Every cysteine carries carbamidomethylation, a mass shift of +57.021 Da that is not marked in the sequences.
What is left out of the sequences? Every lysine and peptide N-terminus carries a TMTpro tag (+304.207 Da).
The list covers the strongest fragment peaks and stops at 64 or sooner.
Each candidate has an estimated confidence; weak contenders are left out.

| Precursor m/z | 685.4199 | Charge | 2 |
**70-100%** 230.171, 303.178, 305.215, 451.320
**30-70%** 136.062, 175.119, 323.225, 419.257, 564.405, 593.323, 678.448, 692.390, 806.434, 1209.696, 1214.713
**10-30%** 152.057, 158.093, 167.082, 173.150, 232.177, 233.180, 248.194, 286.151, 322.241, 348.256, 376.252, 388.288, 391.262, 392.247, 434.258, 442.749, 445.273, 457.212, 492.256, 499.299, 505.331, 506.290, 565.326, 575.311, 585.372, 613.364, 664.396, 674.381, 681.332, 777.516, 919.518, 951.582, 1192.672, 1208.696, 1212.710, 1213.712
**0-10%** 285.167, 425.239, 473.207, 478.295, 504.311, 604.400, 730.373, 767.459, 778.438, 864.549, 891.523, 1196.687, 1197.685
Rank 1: NSSVNLK, 0.99
Molecular formula: C47[13C]14H106N12[15N]4O18 | Explained intensity: 41% | Bond coverage: 6 of 6 | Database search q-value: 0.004 | Protein match: Nipped-B-like protein (Nipbl, Q6KCD5) | Protein positions: 2218-2224 | Measured neutral mass: 1368.825 Da | Order taken from the database: none
Fragment matches:
m/z 451.320: y(1)
m/z 564.405: y(2)
m/z 678.448: y(3)
m/z 777.516: y(4)
m/z 864.549: y(5)
m/z 951.582: y(6)
m/z 419.257: b(1)
m/z 506.290: b(2)
m/z 593.323: b(3)
m/z 692.390: b(4)
m/z 806.434: b(5)
m/z 919.518: b(6)
m/z 575.311: b(3)-18
m/z 674.381: b(4)-18
m/z 391.262: a(1)
m/z 478.295: a(2)
m/z 565.326: a(3)
m/z 664.396: a(4)
m/z 778.438: a(5)
m/z 891.523: a(6)
m/z 305.215: whole tag

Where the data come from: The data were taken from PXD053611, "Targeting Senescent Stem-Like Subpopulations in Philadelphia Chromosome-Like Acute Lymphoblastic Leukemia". The specimen is from Mus musculus. Recorded for this sample: run type: fraction series; material: leukemia cells from xenograft; health: CRLF2-rearranged Ph-like B-cell acute lymphoblastic leukemia; treatment: ruxolitinib in vivo; extract: TiO2 phosphopeptide enrichment; mixed channels: ruxolitinib 0, 3, 7, 28, 56 days in two xenograft models; fraction: 16. Digestion of the proteins employed trypsin. Instrument: Q Exactive HF, HCD.